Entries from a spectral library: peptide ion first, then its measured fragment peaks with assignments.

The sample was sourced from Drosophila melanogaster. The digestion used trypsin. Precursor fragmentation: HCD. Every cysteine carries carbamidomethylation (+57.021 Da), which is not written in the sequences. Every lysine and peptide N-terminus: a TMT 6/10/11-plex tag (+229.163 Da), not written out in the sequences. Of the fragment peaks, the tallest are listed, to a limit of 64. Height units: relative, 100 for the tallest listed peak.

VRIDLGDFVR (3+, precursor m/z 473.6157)
110.072 / 6
112.087 / 8 "imm(R-NH3)"
112.465 / 5
114.977 / 4
115.087 / 10
116.071 / 8
120.081 / 63 "imm(F)"
122.650 / 4
136.076 / 21
153.571 / 5
157.109 / 6 "y1-H2O"
158.093 / 6 "y1-NH3"
159.911 / 4
167.081 / 4
170.113 / 5
175.119 / 46 "y1"
207.510 / 4
219.150 / 6
225.288 / 4
227.850 / 5
227.859 / 14
230.170 / 37 "tag ion"
243.174 / 14 "b2++"
245.129 / 5
256.195 / 6
257.161 / 11 "y2-NH3"
274.187 / 6 "y2"
312.743 / 4
320.126 / 5 "internal GDF"
321.238 / 7
342.191 / 5
348.734 / 4
357.230 / 50 "b4++"
376.277 / 15
413.771 / 5 "b5++"
421.256 / 37 "y3"
442.282 / 6 "b6++"
450.796 / 6
463.804 / 10
468.313 / 20 "b2-NH3"
499.796 / 100 "b7++"
554.511 / 5
567.639 / 4
573.329 / 5 "b8++"
581.398 / 13 "b3-NH3"
593.305 / 21 "y5"
608.866 / 7
631.357 / 8
668.319 / 5
696.427 / 27 "b4-NH3"
706.389 / 26 "y6"
821.420 / 6 "y7"
843.470 / 8
934.506 / 7 "y8"
998.585 / 12 "b7"
1219.054 / 5
Confidence: secure, 99%

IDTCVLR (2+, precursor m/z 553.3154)
112.087 / 10 "imm(R-NH3)"
115.087 / 5
116.017 / 10
116.071 / 13
119.082 / 5
133.043 / 36 "imm(C(cam))"
156.113 / 13
157.109 / 5 "y1-H2O"
157.134 / 5
158.092 / 30 "y1-NH3"
158.131 / 5
175.119 / 100 "y1"
176.160 / 7
185.129 / 5
185.165 / 8 "internal VL-CO"
186.126 / 5
188.160 / 11
213.160 / 6 "internal VL"
213.842 / 10
217.082 / 8 "internal DT"
230.170 / 83 "tag ion"
230.176 / 5
232.111 / 15 "internal CV-CO"
260.106 / 13 "internal CV"
262.086 / 21 "internal TC"
268.093 / 12
270.145 / 14
271.176 / 19 "y2-NH3"
286.103 / 7
288.203 / 14 "y2"
301.152 / 5
315.259 / 23 "a1"
343.254 / 21 "b1"
359.102 / 15 "internal DTC-H2O"
361.154 / 13 "internal TCV"
377.112 / 21 "internal DTC"
385.172 / 9
387.272 / 7 "y3"
458.281 / 51 "b2"
476.181 / 8 "internal DTCV"
515.303 / 5
531.335 / 9 "a3"
541.319 / 8 "b3-H2O"
547.302 / 7 "y4"
557.341 / 7
559.329 / 39 "b3"
576.355 / 15
584.325 / 6
604.323 / 10
628.350 / 23
648.350 / 57 "y5"
675.334 / 5
691.365 / 43 "a4"
701.349 / 5 "b4-H2O"
719.360 / 42 "b4"
746.352 / 5 "y6-NH3"
763.376 / 14 "y6"
790.433 / 11 "a5"
818.428 / 8 "b5"
876.461 / 5
947.498 / 18
948.497 / 23
950.508 / 5
951.506 / 6
Confidence: secure, 99%

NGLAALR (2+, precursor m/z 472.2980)
110.071 / 13
112.087 / 13 "imm(R-NH3)"
115.087 / 11
116.071 / 20
120.081 / 4
136.076 / 5
143.118 / 11
156.113 / 13
157.109 / 4 "y1-H2O"
157.134 / 6 "internal LA-CO"
158.093 / 33 "y1-NH3"
172.072 / 5
173.150 / 6
175.119 / 100 "y1"
185.129 / 6 "internal LA"
186.153 / 6
188.160 / 7
189.087 / 5
198.088 / 6
199.181 / 4
230.171 / 58 "tag ion"
242.150 / 5 "internal GLA"
271.177 / 21 "y2-NH3"
273.213 / 5
288.204 / 4 "y2"
293.182 / 4
301.208 / 26
313.188 / 4 "internal GLAA"
315.260 / 5
316.219 / 5 "a1"
339.167 / 4
342.215 / 8 "y3-NH3"
343.255 / 13
344.213 / 14 "b1"
359.214 / 4
359.241 / 5 "y3"
386.216 / 6
386.298 / 7
401.236 / 27 "b2"
413.253 / 5 "y4-NH3"
414.292 / 40
427.231 / 4
430.277 / 9 "y4"
463.786 / 9 "precursor-NH3++"
486.325 / 15 "a3"
499.382 / 4
514.320 / 47 "b3"
527.376 / 21
528.380 / 26
557.362 / 13 "a4"
568.330 / 4 "b4-NH3"
585.357 / 85 "b4"
600.384 / 15 "y6"
628.401 / 10 "a5"
641.464 / 7
656.395 / 63 "b5"
697.402 / 4
714.427 / 14
769.479 / 6 "b6"
771.447 / 10
785.467 / 14
786.465 / 35
788.475 / 21
789.471 / 59
Confidence: secure, 99%